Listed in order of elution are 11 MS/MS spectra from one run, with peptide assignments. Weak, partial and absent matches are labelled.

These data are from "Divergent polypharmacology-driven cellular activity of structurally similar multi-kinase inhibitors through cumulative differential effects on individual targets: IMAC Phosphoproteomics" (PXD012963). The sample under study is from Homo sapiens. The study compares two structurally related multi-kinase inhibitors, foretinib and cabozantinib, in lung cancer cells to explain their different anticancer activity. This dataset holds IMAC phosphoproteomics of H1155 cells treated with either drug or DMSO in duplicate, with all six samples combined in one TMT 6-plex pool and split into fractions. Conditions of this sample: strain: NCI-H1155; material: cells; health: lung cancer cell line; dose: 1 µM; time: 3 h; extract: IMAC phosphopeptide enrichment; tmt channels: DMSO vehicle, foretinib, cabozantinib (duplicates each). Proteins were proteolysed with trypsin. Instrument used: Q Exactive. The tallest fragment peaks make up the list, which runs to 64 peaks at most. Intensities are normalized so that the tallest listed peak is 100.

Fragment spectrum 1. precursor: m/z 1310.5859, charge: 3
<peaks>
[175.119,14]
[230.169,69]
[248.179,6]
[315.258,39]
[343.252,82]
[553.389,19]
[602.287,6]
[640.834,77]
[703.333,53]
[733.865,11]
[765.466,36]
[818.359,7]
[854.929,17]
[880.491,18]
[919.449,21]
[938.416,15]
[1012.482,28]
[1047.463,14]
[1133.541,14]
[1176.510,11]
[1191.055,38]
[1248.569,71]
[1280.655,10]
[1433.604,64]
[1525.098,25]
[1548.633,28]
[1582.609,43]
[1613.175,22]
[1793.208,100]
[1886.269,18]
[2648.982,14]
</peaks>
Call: [+229.1629]-LPLPDDREDGELEEGELEDDGAEETQDTSGGPER at M+1, probability 99%
Modified residues: a TMT 6/10/11-plex tag on the N-terminus
Monoisotopic mass: 3927.7457 Da
Matched intensity: 76%
Cleavages seen: 18 of 33
Order taken from the database: P2-L3, P4-D5, R7-D9, G10-E11, L12-E13, G15-E16, L17-E18, G21-E23, T25-Q26, S29-E33
What each peak is: 175.119: y1 | 230.169: tag ion | 315.258: a1 | 343.252: b1 | 553.389: b3 | 602.287: y6 | 640.834: b9++ | 703.333: y7 | 733.865: b11++ | 765.466: b5 | 818.359: y8 | 854.929: b13++ | 880.491: b6 | 919.449: b14++ | 1012.482: b16++ | 1047.463: y10 | 1133.541: b18++ | 1176.510: y11 | 1191.055: b19++ | 1248.569: b20++ | 1280.655: b9 | 1433.604: y14 | 1548.633: y15

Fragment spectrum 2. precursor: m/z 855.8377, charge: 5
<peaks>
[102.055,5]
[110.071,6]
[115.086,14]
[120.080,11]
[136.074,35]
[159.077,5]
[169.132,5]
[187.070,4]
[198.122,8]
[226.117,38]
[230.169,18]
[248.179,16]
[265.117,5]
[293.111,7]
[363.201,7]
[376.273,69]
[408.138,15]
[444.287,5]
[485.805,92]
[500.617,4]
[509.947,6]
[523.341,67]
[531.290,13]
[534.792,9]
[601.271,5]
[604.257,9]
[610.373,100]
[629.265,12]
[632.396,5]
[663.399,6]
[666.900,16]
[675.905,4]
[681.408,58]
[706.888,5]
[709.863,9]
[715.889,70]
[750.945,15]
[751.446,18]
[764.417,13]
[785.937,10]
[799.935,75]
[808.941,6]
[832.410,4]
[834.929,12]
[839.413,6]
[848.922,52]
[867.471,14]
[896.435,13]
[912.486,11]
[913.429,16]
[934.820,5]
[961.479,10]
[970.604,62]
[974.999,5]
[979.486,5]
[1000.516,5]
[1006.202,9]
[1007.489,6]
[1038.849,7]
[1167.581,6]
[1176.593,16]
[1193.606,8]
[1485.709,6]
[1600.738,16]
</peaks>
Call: [+229.1629]-AK[+229.1629]TQT[+79.9663]PPVS[+79.9663]PAPQPTEERLPSSPVYEDAASFK[+229.1629] at M+2, probability 85% or [+229.1629]-AK[+229.1629]T[+79.9663]QTPPVS[+79.9663]PAPQPTEERLPSSPVYEDAASFK[+229.1629] at M+2, probability 5%
The peaks do not settle the modification site.
Modified residues: a TMT 6/10/11-plex tag on the N-terminus, a TMT 6/10/11-plex tag on K2, phosphorylation on T5, phosphorylation on S9 and a TMT 6/10/11-plex tag on K32
Monoisotopic mass: 4272.1365 Da
Matched intensity: 77%
Cleavages seen: 10 of 31
Order taken from the database: A1-Q4, P6-A11, P12-Q13, P14-V24, Y25-E26, D27-A28
What each peak is (first sequence): 102.055: imm. E | 120.080: imm. F | 136.074: imm. Y | 159.077: internal-AS | 187.070: internal-DA | 198.122: internal-PQ-CO | 226.117: internal-PQ | 230.169: tag ion | 265.117: internal-YE-CO | 293.111: internal-YE | 376.273: y1 | 408.138: internal-YED | 444.287: b4++ | 485.805: b5-H3PO4++ | 523.341: y2 | 534.792: b5++ | 604.257: internal-PVYED | 610.373: y3 | 629.265: internal-PPVS[+79.9663]PA | 632.396: b8-H3PO4++ | 663.399: y4-H2O | 681.408: y4 | 715.889: b9-H3PO4++ | 764.417: b10-H3PO4++ | 799.935: b11-H3PO4++ | 848.922: b11++ | 867.471: y6 | 912.486: b13-H3PO4++ | 961.479: b13++ | 970.604: b5-H3PO4 | 979.486: y7-NH3 | 1038.849: b24+++ | 1167.581: y19-H2O++ | 1176.593: y19++

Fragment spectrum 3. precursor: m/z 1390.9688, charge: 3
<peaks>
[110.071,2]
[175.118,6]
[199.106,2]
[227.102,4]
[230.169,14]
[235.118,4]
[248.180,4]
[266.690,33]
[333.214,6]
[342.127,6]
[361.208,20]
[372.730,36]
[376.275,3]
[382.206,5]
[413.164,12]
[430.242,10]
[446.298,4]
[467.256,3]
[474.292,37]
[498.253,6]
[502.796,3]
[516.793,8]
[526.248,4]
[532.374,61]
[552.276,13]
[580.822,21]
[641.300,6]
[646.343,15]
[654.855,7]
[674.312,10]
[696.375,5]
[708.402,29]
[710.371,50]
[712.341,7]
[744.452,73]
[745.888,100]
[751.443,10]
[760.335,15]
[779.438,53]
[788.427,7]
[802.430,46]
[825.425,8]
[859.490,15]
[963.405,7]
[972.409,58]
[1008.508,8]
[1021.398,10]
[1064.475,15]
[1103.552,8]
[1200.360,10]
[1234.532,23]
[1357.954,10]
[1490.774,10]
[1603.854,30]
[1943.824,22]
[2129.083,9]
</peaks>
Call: [+229.1629]-MLPHAPGVQMQAIPEDAIPEES[+79.9663]GDEDEDDPDK[+229.1629]R at M+1, probability 99%
Modified residues: a TMT 6/10/11-plex tag on the N-terminus, phosphorylation on S22 and a TMT 6/10/11-plex tag on K32
Monoisotopic mass: 4168.9012 Da
Matched intensity: 89%
Cleavages seen: 20 of 32
Order taken from the database: P3-H4, P6-G7, P14-A17, P19-S22, G23-D24, E25-D26, E27-D28, P30-D31
What each peak is: 110.071: imm. H | 175.118: y1 | 199.106: internal-PE-CO | 227.102: internal-PE | 230.169: tag ion | 235.118: internal-PH | 266.690: y2++ | 333.214: a1 | 342.127: internal-PED | 361.208: b1 | 372.730: y4++ | 382.206: internal-PGVQ | 413.164: internal-PEDA | 430.242: y5++ | 446.298: a2 | 467.256: b7++ | 474.292: b2 | 516.793: b8++ | 526.248: internal-PEDAI | 532.374: y2 | 552.276: y7++ | 580.822: b9++ | 641.300: internal-PGVQMQ | 646.343: b10++ | 674.312: y9++ | 708.402: b4 | 710.371: b11++ | 744.452: y4 | 745.888: b12++ | 751.443: a5 | 760.335: y11++ | 779.438: b5 | 802.430: b13++ | 972.409: y15-H3PO4++ | 1008.508: b17++ | 1021.398: y15++ | 1064.475: y17-H3PO4++ | 1103.552: y7 | 1490.774: b12 | 1603.854: b13 | 1943.824: y15-H3PO4 | 2129.083: b18

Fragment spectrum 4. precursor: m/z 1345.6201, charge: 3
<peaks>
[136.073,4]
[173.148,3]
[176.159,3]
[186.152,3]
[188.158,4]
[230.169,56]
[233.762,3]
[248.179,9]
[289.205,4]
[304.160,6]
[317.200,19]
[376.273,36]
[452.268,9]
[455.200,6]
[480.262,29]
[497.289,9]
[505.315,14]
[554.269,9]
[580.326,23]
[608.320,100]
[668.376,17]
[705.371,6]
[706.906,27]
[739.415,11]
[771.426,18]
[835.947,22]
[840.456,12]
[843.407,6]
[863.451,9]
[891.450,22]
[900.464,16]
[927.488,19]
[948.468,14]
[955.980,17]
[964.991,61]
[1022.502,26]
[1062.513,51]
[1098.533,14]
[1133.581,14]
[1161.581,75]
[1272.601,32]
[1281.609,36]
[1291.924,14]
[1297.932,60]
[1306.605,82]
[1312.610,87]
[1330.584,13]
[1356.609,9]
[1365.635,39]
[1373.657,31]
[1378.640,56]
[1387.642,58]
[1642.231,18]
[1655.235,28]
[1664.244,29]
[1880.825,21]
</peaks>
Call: [+229.1629]-SYQPWGNVPDANYTS[+79.9663]DEEEEK[+229.1629]QSTAYEK[+229.1629] at M+2, probability 65% or [+229.1629]-SYQPWGNVPDANYT[+79.9663]SDEEEEK[+229.1629]QSTAYEK[+229.1629] at M+2, probability 30%
The peaks do not settle the modification site.
What each peak is (first sequence): 136.073: imm. Y | 230.169: tag ion | 289.205: a1 | 317.200: b1 | 376.273: y1 | 452.268: a2 | 455.200: internal-PWGN | 480.262: b2 | 505.315: y2 | 554.269: internal-PWGNV | 580.326: a3 | 608.320: b3 | 668.376: y3 | 705.371: b4 | 706.906: y8++ | 739.415: y4 | 771.426: y9++ | 835.947: y10++ | 840.456: y5 | 863.451: a5 | 891.450: b5 | 900.464: y11++ | 927.488: y6 | 948.468: b6 | 955.980: y12-H2O++ | 964.991: y12++ | 1022.502: y13++ | 1062.513: b7 | 1133.581: a8 | 1161.581: b8 | 1281.609: y18-H3PO4++ | 1330.584: y18++ | 1373.657: b10 | 1387.642: y20-H3PO4++

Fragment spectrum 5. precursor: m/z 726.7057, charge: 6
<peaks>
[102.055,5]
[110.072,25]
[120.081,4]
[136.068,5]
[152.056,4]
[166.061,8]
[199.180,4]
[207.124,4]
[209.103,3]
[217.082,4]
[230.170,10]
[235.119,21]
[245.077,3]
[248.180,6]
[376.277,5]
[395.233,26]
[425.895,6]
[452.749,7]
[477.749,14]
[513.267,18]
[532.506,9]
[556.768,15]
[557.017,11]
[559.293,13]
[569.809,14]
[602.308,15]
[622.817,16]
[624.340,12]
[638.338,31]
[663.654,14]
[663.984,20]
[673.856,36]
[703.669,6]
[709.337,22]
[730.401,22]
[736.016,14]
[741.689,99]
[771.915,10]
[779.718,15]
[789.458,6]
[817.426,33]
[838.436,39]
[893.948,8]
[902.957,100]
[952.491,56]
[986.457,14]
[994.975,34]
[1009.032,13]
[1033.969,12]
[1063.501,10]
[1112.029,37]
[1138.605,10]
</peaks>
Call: [+229.1629]-MEIVDHALHALTDEVIIPHSGWEREPNEDC[+57.0215]K[+229.1629]PR at M+3, probability 99%
Modified residues: a TMT 6/10/11-plex tag on the N-terminus, carbamidomethylation on C30 and a TMT 6/10/11-plex tag on K31
Monoisotopic mass: 4351.1884 Da
Matched intensity: 86%
Cleavages seen: 17 of 32
Order taken from the database: M1-D5, T12-D13, S20-E25, P26-E28, C30-R33
What each peak is: 102.055: imm. E | 110.072: imm. H | 207.124: internal-PH-CO | 209.103: internal-HA | 217.082: internal-TD | 230.170: tag ion | 235.119: internal-PH | 245.077: internal-DE | 395.233: y4++ | 425.895: b9+++ | 452.749: y5++ | 477.749: b6++ | 513.267: b7++ | 559.293: b13+++ | 569.809: b8++ | 602.308: b14+++ | 622.817: y8++ | 638.338: b9++ | 663.654: y14+++ | 663.984: y14+++ isotope | 673.856: b10++ | 709.337: y15+++ | 730.401: b11++ | 741.689: y16+++ | 771.915: b12-H2O++ | 789.458: y4 | 817.426: b5 | 838.436: b13++ | 893.948: b14-H2O++ | 902.957: b14++ | 952.491: b15++ | 986.457: y14-NH3++ | 994.975: y14++ | 1009.032: b16++ | 1063.501: y15++ | 1112.029: y16++ | 1138.605: b8

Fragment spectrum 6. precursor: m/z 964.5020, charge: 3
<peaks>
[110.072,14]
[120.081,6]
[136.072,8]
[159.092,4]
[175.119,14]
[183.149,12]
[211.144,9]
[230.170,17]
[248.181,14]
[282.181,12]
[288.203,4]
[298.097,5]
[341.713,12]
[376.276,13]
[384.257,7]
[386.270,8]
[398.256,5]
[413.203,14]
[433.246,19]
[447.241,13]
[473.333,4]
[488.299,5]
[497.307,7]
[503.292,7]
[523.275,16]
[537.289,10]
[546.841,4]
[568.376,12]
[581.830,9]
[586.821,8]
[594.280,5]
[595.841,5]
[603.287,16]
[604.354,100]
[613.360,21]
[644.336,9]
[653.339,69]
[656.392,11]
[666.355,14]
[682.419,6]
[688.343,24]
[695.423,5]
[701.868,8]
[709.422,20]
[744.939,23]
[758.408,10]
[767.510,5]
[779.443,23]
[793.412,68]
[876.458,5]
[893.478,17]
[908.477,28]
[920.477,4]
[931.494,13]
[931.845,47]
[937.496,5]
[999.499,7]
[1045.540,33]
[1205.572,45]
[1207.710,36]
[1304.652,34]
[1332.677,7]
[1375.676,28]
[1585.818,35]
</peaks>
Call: [+229.1629]-RLS[+79.9663]NLPTVDPIAVC[+57.0215]HELYNTIR at M+1, probability 99%
Modified residues: a TMT 6/10/11-plex tag on the N-terminus, phosphorylation on S3 and carbamidomethylation on C14
Monoisotopic mass: 2889.4775 Da
Matched intensity: 82%
Cleavages seen: 14 of 21
Order taken from the database: L2-S3, N4-L5, P6-D9, L17-Y18, N19-T20
What each peak is: 110.072: imm. H | 175.119: y1 | 183.149: internal-LP-CO | 211.144: internal-LP | 230.170: tag ion | 282.181: internal-PIA | 288.203: y2 | 298.097: internal-C[+57.0215]H | 341.713: b4-H3PO4++ | 386.270: b1 | 398.256: b5-H3PO4++ | 413.203: internal-PTVD | 447.241: b5++ | 497.307: b7-H3PO4++ | 503.292: y4 | 523.275: y8++ | 537.289: b7-H2O++ | 546.841: b8-H3PO4++ | 568.376: b3-H3PO4 | 586.821: b8-H2O++ | 594.280: y9-H2O++ | 603.287: y9++ | 604.354: b9-H3PO4++ | 644.336: b9-H2O++ | 653.339: b9++ | 666.355: b3 | 682.419: b4-H3PO4 | 688.343: y11++ | 701.868: b10++ | 709.422: b11-H3PO4++ | 744.939: b12-H3PO4++ | 758.408: b11++ | 779.443: y6 | 793.412: y13++ | 876.458: b5-NH3 | 893.478: b5 | 908.477: y7 | 931.494: p-H3PO4+++ | 999.499: y17++ | 1045.540: y8 | 1205.572: y9 | 1207.710: b9-H3PO4 | 1304.652: y10 | 1375.676: y11 | 1585.818: y13

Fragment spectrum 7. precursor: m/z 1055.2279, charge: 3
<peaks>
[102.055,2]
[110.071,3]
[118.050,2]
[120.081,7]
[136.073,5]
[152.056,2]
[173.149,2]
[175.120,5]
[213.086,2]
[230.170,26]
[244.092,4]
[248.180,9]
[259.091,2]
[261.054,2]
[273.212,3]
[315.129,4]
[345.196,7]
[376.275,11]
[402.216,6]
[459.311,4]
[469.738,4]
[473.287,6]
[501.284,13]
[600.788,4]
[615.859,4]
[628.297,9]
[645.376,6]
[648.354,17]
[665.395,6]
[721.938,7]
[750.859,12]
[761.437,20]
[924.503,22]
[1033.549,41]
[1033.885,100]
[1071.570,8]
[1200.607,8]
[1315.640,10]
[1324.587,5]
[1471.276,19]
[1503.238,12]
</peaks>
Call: [+229.1629]-DGVFLYFEDNAGVIVNNK[+229.1629]GEM[+15.9949]K[+229.1629] at M+1, probability 65% or [+229.1629]-DGVFLYFEDNAGVIVN[+0.9840]NK[+229.1629]GEM[+15.9949]K[+229.1629], probability 15% or [+229.1629]-DGVFLYFEDNAGVIVNN[+0.9840]K[+229.1629]GEM[+15.9949]K[+229.1629], probability 10%
A deamidated peptide is hard to tell from a heavier isotope of the unmodified one.
What each peak is (first sequence): 102.055: imm. E | 120.081: imm. F | 136.073: imm. Y | 230.170: tag ion | 345.196: b1 | 376.275: y1 | 402.216: b2 | 459.311: y2-CH4SO | 473.287: a3 | 501.284: b3 | 645.376: y4-CH4SO | 648.354: b4 | 761.437: b5 | 924.503: b6 | 1071.570: b7 | 1200.607: b8 | 1315.640: b9

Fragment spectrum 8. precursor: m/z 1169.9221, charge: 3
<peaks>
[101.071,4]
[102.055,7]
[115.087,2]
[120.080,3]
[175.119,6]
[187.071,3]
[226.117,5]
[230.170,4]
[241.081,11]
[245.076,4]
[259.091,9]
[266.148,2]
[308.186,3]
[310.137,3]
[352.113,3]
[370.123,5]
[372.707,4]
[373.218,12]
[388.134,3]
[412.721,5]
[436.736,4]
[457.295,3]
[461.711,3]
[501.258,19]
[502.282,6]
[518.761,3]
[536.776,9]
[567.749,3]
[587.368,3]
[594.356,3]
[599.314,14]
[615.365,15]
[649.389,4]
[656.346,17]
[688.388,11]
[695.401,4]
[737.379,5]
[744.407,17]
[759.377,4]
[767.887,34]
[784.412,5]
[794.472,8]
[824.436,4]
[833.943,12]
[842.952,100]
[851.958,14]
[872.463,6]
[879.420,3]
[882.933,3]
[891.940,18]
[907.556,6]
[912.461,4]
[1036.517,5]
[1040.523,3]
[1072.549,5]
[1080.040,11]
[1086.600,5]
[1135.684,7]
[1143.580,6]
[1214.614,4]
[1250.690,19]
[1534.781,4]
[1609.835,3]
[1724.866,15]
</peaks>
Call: [+229.1629]-INHTVILDDPFDDPPDLLIPDRS[+79.9663]PEPTR at M+1, probability 99%
Modified residues: a TMT 6/10/11-plex tag on the N-terminus and phosphorylation on S23
Monoisotopic mass: 3505.7333 Da
Matched intensity: 52%
Cleavages seen: 14 of 27
Order taken from the database: I1-N2, L7-D9, P10-D12, P14-D16, P20-D21, R22-S23, P24-E25, P26-T27
What each peak is: 102.055: imm. E | 120.080: imm. F | 175.119: y1 | 230.170: tag ion | 310.137: internal-DPP | 373.218: y3 | 412.721: y7-H3PO4++ | 457.295: b2 | 461.711: y7++ | 518.761: y9-H3PO4++ | 567.749: y9++ | 594.356: b3 | 599.314: y5 | 649.389: internal-PPDLLI | 688.388: y12-H3PO4++ | 695.401: b4 | 737.379: y12++ | 794.472: b5 | 824.436: y7-H3PO4 | 842.952: y15-H3PO4++ | 882.933: y15-H2O++ | 891.940: y15++ | 907.556: b6 | 1036.517: y9-H3PO4 | 1080.040: y19-H3PO4++ | 1250.690: b9 | 1609.835: b12 | 1724.866: b13

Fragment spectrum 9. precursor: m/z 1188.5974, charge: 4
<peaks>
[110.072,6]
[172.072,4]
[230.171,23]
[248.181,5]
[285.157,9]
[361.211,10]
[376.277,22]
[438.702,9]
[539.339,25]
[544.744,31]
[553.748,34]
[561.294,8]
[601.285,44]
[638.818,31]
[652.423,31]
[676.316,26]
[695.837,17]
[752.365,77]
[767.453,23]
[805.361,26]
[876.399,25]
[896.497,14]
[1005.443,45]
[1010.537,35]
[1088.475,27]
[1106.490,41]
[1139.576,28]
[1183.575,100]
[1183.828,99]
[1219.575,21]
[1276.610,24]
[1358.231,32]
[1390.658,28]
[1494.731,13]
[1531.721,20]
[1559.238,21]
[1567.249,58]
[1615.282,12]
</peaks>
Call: [+229.1629]-MAEDEAETIGNLIEEC[+57.0215]GGLEK[+229.1629]IEQLQNHENEDIYK[+229.1629] at M+2, probability 90%
Modified residues: a TMT 6/10/11-plex tag on the N-terminus, carbamidomethylation on C16, a TMT 6/10/11-plex tag on K21 and a TMT 6/10/11-plex tag on K35
Monoisotopic mass: 4748.3406 Da
Matched intensity: 71%
Cleavages seen: 20 of 34
Order taken from the database: A2-E3, L12-C16, G17-Q26
What each peak is: 110.072: imm. H | 172.072: internal-GN | 230.171: tag ion | 285.157: internal-IGN | 361.211: b1 | 376.277: y1 | 539.339: y2 | 561.294: b3 | 638.818: y8++ | 652.423: y3 | 676.316: b4 | 695.837: y9++ | 767.453: y4 | 805.361: b5 | 876.399: b6 | 896.497: y5 | 1005.443: b7 | 1010.537: y6 | 1088.475: b8-H2O | 1106.490: b8 | 1139.576: y7 | 1183.575: p-H2O++++ | 1183.828: p-NH3++++ | 1219.575: b9 | 1276.610: b10 | 1358.231: y19++ | 1390.658: b11

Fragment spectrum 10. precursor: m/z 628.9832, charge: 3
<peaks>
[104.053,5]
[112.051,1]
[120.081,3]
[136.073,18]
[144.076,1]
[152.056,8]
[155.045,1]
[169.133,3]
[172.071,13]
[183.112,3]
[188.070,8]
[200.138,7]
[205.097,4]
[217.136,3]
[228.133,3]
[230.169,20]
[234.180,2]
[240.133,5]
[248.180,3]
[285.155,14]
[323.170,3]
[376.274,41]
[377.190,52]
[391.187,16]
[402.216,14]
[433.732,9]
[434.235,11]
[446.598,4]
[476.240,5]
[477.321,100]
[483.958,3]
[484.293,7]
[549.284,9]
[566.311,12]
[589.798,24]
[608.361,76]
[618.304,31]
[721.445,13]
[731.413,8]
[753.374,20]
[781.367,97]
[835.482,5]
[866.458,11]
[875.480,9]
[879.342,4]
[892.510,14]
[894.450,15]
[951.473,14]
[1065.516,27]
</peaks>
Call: [+229.1629]-GDFS[+79.9663]YIGNLMTK[+229.1629] at M+1, probability 99%
Modified residues: a TMT 6/10/11-plex tag on the N-terminus, phosphorylation on S4 and a TMT 6/10/11-plex tag on K12
Monoisotopic mass: 1882.9306 Da
Matched intensity: 71%
Cleavages seen: 9 of 11
Order taken from the database: G1-D2, S4-Y5
What each peak is: 104.053: imm. M | 120.081: imm. F | 136.073: imm. Y | 144.076: internal-GN-CO | 172.071: internal-GN | 200.138: internal-NL-CO | 228.133: internal-NL | 230.169: tag ion | 285.155: internal-IGN | 376.274: y1 | 402.216: b2 | 477.321: y2 | 549.284: b3 | 608.361: y3 | 618.304: b4-H3PO4 | 721.445: y4 | 781.367: b5-H3PO4 | 835.482: y5 | 875.480: y6-NH3 | 879.342: b5 | 892.510: y6 | 894.450: b6-H3PO4 | 951.473: b7-H3PO4 | 1065.516: b8-H3PO4

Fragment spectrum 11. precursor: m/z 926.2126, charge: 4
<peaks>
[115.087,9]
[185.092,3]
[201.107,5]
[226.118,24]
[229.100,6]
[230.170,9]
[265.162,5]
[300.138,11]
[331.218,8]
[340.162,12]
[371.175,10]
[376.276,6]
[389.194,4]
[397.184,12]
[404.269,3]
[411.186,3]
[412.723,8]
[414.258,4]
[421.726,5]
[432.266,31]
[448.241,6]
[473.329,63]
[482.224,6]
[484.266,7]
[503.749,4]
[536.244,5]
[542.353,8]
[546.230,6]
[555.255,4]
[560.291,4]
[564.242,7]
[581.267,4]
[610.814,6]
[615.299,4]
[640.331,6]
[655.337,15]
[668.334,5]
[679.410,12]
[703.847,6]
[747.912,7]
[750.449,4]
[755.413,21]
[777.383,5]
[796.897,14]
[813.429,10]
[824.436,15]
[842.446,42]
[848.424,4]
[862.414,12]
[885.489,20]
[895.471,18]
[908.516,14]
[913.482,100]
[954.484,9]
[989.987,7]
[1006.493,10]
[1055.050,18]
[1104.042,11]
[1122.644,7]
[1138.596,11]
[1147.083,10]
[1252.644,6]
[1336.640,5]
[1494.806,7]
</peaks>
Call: [+229.1629]-TTPPESAPQNGPSPMAALMSVADTLGTAHS[+79.9663]PK[+229.1629] at M+2, probability 98%
Modified residues: a TMT 6/10/11-plex tag on the N-terminus, phosphorylation on S30 and a TMT 6/10/11-plex tag on K32
Monoisotopic mass: 3698.8091 Da
Matched intensity: 89%
Cleavages seen: 22 of 31
Order taken from the database: P3-E5, P8-Q9, G11-S13, P14-M15, A17-L18, S20-V21, G26-T27
What each peak is: 185.092: internal-PS | 201.107: internal-PM-CO | 226.118: internal-PQ | 229.100: internal-PM | 230.170: tag ion | 300.138: internal-PMA | 331.218: b1 | 340.162: internal-PQN | 371.175: internal-PMAA | 376.276: y1 | 389.194: y4++ | 397.184: internal-PQNG | 404.269: a2 | 411.186: internal-PPES | 414.258: b2-H2O | 432.266: b2 | 473.329: y2 | 482.224: internal-PPESA | 503.749: y7++ | 542.353: y3-H3PO4 | 555.255: internal-PSPMAA | 560.291: y8++ | 581.267: internal-PQNGPS | 610.814: y9++ | 615.299: internal-PMAALM | 640.331: y3 | 668.334: y10++ | 679.410: y4-H3PO4 | 703.847: y11++ | 747.912: y13-H3PO4++ | 750.449: y5-H3PO4 | 755.413: b5 | 777.383: y4 | 796.897: y13++ | 813.429: y14-H3PO4++ | 824.436: b6-H2O | 842.446: b6 | 848.424: y5 | 862.414: y14++ | 885.489: a7 | 895.471: b7-H2O | 908.516: y7-H3PO4 | 913.482: b7 | 954.484: y16++ | 989.987: y17++ | 1006.493: y7 | 1055.050: y19-H3PO4++ | 1104.042: y19++ | 1122.644: y9-H3PO4 | 1138.596: b9 | 1252.644: b10 | 1336.640: y24-H2O++ | 1494.806: y13-H3PO4